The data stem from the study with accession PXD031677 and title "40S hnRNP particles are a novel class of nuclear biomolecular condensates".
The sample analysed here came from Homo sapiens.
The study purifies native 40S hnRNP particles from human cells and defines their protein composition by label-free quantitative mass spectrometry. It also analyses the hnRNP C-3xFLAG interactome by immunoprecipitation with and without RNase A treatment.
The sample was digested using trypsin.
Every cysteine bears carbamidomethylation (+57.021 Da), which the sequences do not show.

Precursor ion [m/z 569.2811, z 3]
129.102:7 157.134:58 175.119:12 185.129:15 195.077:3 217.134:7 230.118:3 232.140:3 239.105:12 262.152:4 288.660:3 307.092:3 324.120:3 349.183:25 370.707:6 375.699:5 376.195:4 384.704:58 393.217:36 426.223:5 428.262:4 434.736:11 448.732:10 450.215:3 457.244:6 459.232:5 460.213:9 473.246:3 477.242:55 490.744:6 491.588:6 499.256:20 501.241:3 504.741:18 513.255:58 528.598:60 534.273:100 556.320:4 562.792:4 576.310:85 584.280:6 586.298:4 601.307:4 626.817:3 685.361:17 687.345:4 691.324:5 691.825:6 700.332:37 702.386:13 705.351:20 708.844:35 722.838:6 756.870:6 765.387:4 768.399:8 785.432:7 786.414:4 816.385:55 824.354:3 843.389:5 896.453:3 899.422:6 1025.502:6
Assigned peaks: nothing assigned
First choice: no reliable match